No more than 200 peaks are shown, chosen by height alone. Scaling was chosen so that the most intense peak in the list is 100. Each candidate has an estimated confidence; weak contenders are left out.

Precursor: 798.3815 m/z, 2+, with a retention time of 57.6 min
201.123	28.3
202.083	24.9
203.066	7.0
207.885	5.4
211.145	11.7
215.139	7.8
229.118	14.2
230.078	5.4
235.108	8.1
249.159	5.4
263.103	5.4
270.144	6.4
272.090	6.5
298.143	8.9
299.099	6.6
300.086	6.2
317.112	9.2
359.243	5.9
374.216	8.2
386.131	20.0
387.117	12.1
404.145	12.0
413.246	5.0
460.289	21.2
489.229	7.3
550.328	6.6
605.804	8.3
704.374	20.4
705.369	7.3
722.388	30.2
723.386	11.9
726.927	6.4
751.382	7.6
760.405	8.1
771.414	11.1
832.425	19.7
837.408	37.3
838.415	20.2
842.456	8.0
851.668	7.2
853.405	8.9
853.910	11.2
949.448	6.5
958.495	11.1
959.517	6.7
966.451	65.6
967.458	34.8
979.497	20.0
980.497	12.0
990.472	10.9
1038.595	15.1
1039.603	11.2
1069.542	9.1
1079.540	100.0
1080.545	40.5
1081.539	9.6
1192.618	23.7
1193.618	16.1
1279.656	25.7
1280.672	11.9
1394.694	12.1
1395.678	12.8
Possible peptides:
1. NSDSLLEDFDTIAR (99%)
Chemical formula: C67H106N18O27
Matched intensity: 66%
Protein: Uncharacterized protein LOC113509342 (LOC113509342, A0ABM3MHY7)
Protein positions: 1292-1305
What each peak is: 201.123 int SL; 202.083 b2; 203.066 int SD; 215.139 int TI; 235.108 int DF-CO; 263.103 int DF; 299.099 b3-H2O; 300.086 b3-NH3; 317.112 b3; 359.243 y3; 386.131 b4-H2O; 387.117 b4-NH3; 404.145 b4; 460.289 y4; 704.374 y6-H2O; 722.388 y6; 723.386 y6 isotope; 837.408 y7; 838.415 y7 isotope; 966.451 y8; 967.458 y8 isotope; 1079.540 y9; 1080.545 y9 isotope; 1081.539 y9 2nd isotope; 1192.618 y10; 1193.618 y10 isotope; 1279.656 y11; 1394.694 y12

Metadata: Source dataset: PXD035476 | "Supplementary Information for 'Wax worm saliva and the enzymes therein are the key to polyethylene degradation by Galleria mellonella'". Sample species: Galleria mellonella. Enzyme: trypsin. Mass spectrometer used: Q Exactive HF.